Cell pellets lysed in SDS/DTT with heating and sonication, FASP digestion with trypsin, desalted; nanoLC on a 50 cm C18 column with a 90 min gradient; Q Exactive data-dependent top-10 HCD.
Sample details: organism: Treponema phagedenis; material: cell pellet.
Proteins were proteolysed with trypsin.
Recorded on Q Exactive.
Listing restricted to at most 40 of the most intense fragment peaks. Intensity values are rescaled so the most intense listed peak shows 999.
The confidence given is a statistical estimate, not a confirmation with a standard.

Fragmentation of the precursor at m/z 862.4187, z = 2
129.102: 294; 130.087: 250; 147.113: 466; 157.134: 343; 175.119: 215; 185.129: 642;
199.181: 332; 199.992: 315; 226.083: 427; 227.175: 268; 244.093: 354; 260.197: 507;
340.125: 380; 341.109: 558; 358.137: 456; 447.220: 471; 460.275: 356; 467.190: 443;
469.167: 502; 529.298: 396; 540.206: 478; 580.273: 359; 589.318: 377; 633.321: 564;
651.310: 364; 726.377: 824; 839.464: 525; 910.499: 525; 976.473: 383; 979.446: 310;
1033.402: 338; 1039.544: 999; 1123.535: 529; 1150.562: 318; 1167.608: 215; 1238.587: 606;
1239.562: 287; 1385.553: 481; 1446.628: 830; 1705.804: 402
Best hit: QNDQAQEALHEAEIK - 99%
Chemical formula: C71H114N22O28; Theoretical neutral mass: 1722.8173 Da; Backbone bonds with an ion: 10 of 14; Source protein: Flagellar assembly protein FliH (fliH, A0A0B7GVY6); Order not shown by the fragments: Q1-D3, Q4-A5, A12-E13
Annotation: 1039.544 is y9+, 1446.628 is b13-H2O+, 726.377 is y6+, 185.129 is AL internal, 341.109 is b3-NH3+, 839.464 is y7+, 910.499 is y8+, 260.197 is y2+, 469.167 is b4-NH3+, 540.206 is b5-NH3+, 147.113 is y1+, 358.137 is b3+, 467.190 is HEAE internal, 226.083 is b2-NH3+, 340.125 is b3-H2O+, 589.318 is y5+, 460.275 is y4+, 244.093 is DQ internal, 157.134 is AL-CO internal, 129.102 is y1-H2O+, 130.087 is y1-NH3+, 1167.608 is y10+